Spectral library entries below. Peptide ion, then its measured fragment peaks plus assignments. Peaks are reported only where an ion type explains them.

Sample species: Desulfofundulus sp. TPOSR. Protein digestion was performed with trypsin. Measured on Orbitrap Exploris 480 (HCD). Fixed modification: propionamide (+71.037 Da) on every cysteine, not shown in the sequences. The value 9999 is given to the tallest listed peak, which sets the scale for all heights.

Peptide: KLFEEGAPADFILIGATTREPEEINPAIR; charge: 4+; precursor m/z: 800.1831
120.081: 2383 "imm F"
171.115: 219 "IG internal"
175.120: 423 "y1"
199.182: 574 "IL-CO internal"
227.177: 283 "IL internal"
284.126: 664 "PAD internal"
431.197: 258 "PADF internal"
456.299: 439 "y4"
529.762: 563 "b10²⁺"
544.282: 292 "PADFI internal"
570.344: 341 "y5"
603.296: 1315 "b11²⁺"
659.839: 596 "b12²⁺"
660.340: 726 "b12²⁺ 13C"
662.359: 300 "y11²⁺"
712.881: 617 "y12²⁺"
713.387: 621 "y12²⁺ 13C"
716.385: 585 "b13²⁺"
757.398: 184 "b7-H2O"
763.409: 1050 "y13²⁺"
763.908: 1089 "y13²⁺ 13C"
775.403: 1243 "b7"
818.438: 440 "y15-H2O²⁺"
827.435: 9999 "y15²⁺"
875.465: 348 "y16-NH3²⁺"
883.981: 4638 "y16²⁺"
884.480: 5585 "y16²⁺ 13C"
940.521: 3112 "y17²⁺"
997.060: 357 "y18²⁺"
1038.566: 410 "y9"
1058.525: 1719 "b10"
1205.590: 2381 "b11"
1318.681: 961 "b12"
1431.764: 453 "b13"
Estimated probability: 99%

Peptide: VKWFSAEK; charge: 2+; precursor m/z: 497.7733
120.081: 312 "imm F"
129.103: 9999 "y1-H2O"
130.087: 348 "y1-NH3"
147.113: 672 "y1"
159.093: 271 "imm W"
211.145: 238 "b2-NH3"
228.171: 930 "b2"
258.146: 226 "y2-H2O"
276.158: 382 "y2"
347.194: 339 "y3"
414.253: 305 "b3"
434.225: 1324 "y4"
435.189: 181 "FSAE internal"
439.726: 597 "y7-NH3²⁺"
448.238: 1963 "y7²⁺"
581.297: 1705 "y5"
767.374: 6860 "y6"
895.469: 517 "y7"
Estimated probability: 99%

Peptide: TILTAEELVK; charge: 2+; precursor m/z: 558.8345
102.055: 176 "imm E"
129.103: 1194 "y1-H2O"
130.087: 164 "y1-NH3"
147.113: 332 "y1"
185.166: 181 "LV-CO internal"
187.145: 9999 "a2"
197.129: 208 "b2-H2O"
213.161: 142 "LV internal"
215.140: 3347 "b2"
246.183: 327 "y2"
328.225: 174 "b3"
330.130: 265 "AEE internal"
359.269: 399 "y3"
372.179: 206 "EEL internal"
415.219: 160 "LTAE internal"
431.177: 289 "TAEE internal"
442.759: 130 "y8-H2O²⁺"
488.313: 372 "y4"
617.354: 511 "y5"
629.354: 179 "b6"
688.390: 1556 "y6"
789.440: 3176 "y7"
884.516: 441 "y8-H2O"
885.502: 160 "y8-NH3"
902.525: 5590 "y8"
Estimated probability: 99%